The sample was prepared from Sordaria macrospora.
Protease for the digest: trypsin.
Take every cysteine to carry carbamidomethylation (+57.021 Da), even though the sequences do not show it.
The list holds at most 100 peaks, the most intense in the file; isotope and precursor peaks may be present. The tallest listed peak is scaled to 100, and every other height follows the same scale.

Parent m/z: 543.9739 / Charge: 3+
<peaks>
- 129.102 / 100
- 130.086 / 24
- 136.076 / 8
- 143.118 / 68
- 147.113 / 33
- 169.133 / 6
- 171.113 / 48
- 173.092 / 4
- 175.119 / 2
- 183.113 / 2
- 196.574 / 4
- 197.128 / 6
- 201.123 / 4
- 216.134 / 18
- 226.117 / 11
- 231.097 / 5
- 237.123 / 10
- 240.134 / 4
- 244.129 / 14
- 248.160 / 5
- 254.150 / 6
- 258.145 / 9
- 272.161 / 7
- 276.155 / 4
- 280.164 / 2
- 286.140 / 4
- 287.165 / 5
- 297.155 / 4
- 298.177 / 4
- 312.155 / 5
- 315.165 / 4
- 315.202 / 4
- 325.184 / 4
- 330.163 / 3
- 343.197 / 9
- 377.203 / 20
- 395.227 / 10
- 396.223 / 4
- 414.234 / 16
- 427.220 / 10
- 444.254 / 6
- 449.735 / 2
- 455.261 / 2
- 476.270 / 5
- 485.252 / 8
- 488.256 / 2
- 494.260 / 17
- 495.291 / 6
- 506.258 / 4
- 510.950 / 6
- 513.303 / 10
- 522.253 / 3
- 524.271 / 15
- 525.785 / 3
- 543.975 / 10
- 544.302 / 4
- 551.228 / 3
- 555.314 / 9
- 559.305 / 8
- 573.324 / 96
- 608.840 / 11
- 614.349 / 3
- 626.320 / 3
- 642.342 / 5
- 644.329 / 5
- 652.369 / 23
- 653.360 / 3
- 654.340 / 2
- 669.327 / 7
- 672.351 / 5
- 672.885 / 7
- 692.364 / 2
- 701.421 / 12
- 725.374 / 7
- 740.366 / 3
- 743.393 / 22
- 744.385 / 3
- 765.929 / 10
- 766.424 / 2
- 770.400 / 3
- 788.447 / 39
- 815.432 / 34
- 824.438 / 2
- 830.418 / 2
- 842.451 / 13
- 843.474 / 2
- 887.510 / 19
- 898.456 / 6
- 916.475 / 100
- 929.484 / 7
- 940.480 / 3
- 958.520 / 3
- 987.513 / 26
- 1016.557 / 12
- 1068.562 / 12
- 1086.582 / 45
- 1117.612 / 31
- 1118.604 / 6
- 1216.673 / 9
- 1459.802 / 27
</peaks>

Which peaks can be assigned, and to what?
y1 +K = 147.11; y2 +E = 276.16; y3 +T = 377.20; y4 +V = 476.27; y5 +P = 573.32; y5++ = 287.17; y6 +K = 701.42; y7 +S = 788.45; y8 +V = 887.51; y9 +E = 1016.56; y10 +T = 1117.61; y10++ = 559.31; y11 +V = 1216.67; y11++ = 608.84; y12++ +K = 672.89; y13 +D = 1459.80; y14++ +A = 765.93; y14+++ = 510.95; b2 +VA = 171.11; b3 +D = 286.14; b4 +K = 414.23; b5 +V = 513.30; b6 +T = 614.35; b7 +E = 743.39; b8 +V = 842.45; b9 +S = 929.48; y1-H2O = 129.10; y1-NH3 = 130.09; y5-H2O = 555.31; b4-H2O = 396.22; b5-H2O = 495.29; b7-H2O = 725.37; b8-H2O = 824.44; a2 = 143.12; a3 = 258.15; prec+++ = 543.98; int(PV-CO) = 169.13; int(VT-H2O) = 183.11; int(PV) = 197.13; int(VT) = 201.12; int(SK) = 216.13; int(TE) = 231.10; int(DK) = 244.13; int(PVT-H2O) = 280.16; int(PVT) = 298.18; int(VTE-H2O) = 312.16; int(ADK) = 315.17; int(VSK) = 315.20; int(VTE) = 330.16; int(DKV) = 343.20; int(PVTE) = 427.22; y14++ isotope = 766.42

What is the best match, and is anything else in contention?
VADKVTEVSKPVTEK (confidence 99%)